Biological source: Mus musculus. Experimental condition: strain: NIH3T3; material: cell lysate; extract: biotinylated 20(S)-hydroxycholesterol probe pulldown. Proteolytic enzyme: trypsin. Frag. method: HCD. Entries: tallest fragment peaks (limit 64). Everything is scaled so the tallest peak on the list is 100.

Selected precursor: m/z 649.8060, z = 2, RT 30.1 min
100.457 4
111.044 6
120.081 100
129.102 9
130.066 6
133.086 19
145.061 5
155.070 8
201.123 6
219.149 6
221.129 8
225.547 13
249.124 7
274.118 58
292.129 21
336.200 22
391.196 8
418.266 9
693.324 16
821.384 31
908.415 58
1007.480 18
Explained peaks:
mz,ion
120.081,Imm-F
129.102,y(1)-H2O
145.061,b(1)
201.123,int SI
274.118,b(2)-H2O
292.129,b(2)
391.196,b(3)
418.266,y(4)
693.324,y(6)
821.384,y(8)
908.415,y(9)
1007.480,y(10)
ID: [Carbamyl]-TFVSGAC[Carbamidomethyl]DASIK 90%
Mods: carbamylation on the N-terminus and carbamidomethylation on C7 | Elemental formula: C54H87N15O20S | Monoisotopic mass: 1297.5973 Da | Mass error: +0.2 ppm | Explained intensity: 77% | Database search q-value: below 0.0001 | From protein: Guanine nucleotide-binding protein G(I)/G(S)/G(T) subunit beta-2 (Gnb2, P62880) | Position in protein: 198-209 | Observed mass: 1297.597 Da | Residues the ladder does not order: G5-A6, C7-D8, A9-K12